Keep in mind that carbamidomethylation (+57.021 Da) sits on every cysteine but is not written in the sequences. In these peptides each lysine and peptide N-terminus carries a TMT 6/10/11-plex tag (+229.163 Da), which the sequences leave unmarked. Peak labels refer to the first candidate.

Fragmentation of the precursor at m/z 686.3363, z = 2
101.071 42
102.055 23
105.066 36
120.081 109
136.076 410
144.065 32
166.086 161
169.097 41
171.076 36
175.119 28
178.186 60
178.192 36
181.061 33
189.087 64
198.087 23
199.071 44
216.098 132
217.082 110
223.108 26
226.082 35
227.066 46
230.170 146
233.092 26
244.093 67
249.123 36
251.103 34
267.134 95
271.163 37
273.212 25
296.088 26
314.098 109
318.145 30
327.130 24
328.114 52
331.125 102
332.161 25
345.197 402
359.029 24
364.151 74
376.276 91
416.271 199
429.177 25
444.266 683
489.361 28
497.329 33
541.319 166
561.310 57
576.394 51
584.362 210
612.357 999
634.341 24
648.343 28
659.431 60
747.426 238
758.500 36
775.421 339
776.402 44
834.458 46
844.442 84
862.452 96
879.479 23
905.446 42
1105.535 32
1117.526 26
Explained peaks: 166.086 is y1; 267.134 is y2; 345.197 is b1; 444.266 is b2; 541.319 is b3; 612.357 is b4; 775.421 is b5; 862.452 is b6; 1105.535 is b8; 249.123 is y2-H2O; 364.151 is y3-H2O; 844.442 is b6-H2O; 416.271 is a2; 584.362 is a4; 747.426 is a5; 834.458 is a6; 169.097 is int(PA); 189.087 is int(DT-CO); 198.087 is int(SQ-H2O); 199.071 is int(DT-H2O); 216.098 is int(SQ); 217.082 is int(DT); 223.108 is int(YS-CO); 233.092 is int(YS-H2O); 244.093 is int(QD); 251.103 is int(YS); 331.125 is int(SQD); 332.161 is int(PAY); 101.071 is immonium Q; 120.081 is immonium F; 136.076 is immonium Y; 230.170 is cleaved tag
Top candidate: DVPAYSQDTF
Confidence: 0.99
Chemical formula: C59[13C]4H91N12[15N]O21; Theoretical neutral mass: 1370.6557 Da; Share of listed intensity explained: 81%; Bonds covered: 8 of 9; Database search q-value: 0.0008; Species: Homo sapiens; Termini: one end was not made by the enzyme

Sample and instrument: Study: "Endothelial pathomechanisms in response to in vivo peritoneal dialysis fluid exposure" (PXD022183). The sample originates from Homo sapiens. Proteolysis: trypsin. Spectra were recorded on Q Exactive using HCD fragmentation.